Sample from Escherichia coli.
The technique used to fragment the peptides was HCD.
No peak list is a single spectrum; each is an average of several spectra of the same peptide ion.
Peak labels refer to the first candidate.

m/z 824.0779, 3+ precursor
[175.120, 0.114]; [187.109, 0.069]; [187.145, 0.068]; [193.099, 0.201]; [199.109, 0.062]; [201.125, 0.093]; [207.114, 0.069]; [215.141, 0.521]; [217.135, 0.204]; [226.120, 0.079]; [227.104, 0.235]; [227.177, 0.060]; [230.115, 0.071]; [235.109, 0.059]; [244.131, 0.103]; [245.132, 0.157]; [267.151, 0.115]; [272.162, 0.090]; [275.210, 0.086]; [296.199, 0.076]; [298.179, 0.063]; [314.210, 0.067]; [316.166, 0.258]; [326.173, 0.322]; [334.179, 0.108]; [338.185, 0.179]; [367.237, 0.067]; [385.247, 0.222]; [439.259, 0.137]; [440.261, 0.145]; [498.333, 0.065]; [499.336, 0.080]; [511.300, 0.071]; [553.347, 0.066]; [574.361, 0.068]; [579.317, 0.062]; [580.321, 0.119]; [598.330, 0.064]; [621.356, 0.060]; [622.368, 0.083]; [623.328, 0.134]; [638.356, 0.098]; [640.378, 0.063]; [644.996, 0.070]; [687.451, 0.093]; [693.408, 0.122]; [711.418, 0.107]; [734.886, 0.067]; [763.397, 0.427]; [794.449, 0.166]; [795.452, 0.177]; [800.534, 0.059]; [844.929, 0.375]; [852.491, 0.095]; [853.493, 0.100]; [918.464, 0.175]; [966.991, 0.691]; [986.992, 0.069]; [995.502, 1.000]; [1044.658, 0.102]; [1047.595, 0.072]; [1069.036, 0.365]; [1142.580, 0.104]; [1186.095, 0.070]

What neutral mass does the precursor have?
2469.212 Da, i.e. (m/z − 1.00728) × 3.

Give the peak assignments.
175.120 = y1, 338.185 = y2, 623.328 = y4, 734.886 = y12²⁺, 763.397 = y13²⁺, 844.929 = y14²⁺, 918.464 = y15²⁺, 966.991 = y16²⁺, 995.502 = y17²⁺, 1069.036 = y18²⁺, 1142.580 = y19²⁺, 1186.095 = y20²⁺, 187.109 = b2, 334.179 = b3, 986.992 = y17-NH3²⁺, 316.166 = b3-H2O, 207.114 = internal SF-CO, 217.135 = internal PF-CO, 235.109 = internal SF, 245.132 = internal PF

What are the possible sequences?
VSFFGPFYGGYNVIALDREYR
Probability: 0.99
Other candidates: nothing close

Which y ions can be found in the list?
y1, y2, y4, y12, y13, y14, y15, y16, y17, y18, y19 and y20.

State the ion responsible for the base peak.
The peak at m/z 995.502 is y17²⁺: the last 17 residues (GPFYGGYNVIALDREYR), charge 2+.